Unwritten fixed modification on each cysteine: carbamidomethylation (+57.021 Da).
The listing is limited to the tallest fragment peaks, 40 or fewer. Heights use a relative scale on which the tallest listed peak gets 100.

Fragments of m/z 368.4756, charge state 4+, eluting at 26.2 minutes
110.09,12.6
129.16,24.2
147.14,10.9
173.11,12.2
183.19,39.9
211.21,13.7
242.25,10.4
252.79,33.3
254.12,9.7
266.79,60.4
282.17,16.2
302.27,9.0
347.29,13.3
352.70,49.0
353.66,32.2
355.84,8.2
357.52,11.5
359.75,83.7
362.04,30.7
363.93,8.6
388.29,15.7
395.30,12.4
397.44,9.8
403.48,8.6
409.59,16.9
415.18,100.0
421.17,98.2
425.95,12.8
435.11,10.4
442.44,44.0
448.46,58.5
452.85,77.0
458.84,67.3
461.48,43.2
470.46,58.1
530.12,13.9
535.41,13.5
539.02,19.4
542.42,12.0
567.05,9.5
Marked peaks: {"147.14": "y_1", "388.29": "y_3", "435.11": "y_7++", "470.46": "y_8++", "539.02": "y_9++", "359.75": "y_9+++", "397.44": "y_10+++", "421.17": "y_11+++", "458.84": "y_12+++", "211.21": "b_2", "282.17": "b_3", "395.30": "b_4", "266.79": "b_5++", "302.27": "b_6++", "542.42": "b_10++", "362.04": "b_10+++", "442.44": "b_12+++", "183.19": "a_2", "254.12": "a_3", "110.09": "immonium H"}
Rank 1: PIALHAELTHLKK
Certainty: 99%
Measured neutral mass: 1469.873 Da; Termini: one end was not made by the enzyme; Stretches of unproven order: E7-H10, L11-K12

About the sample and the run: Experimental condition: run type: standard; material: synthetic tryptic peptide pool. Tandem mass spectra were obtained on Orbitrap Fusion ETD by means of CID fragmentation. Expect fragment mass errors of up to 0.5 m/z. Sample: chemically synthesised peptides.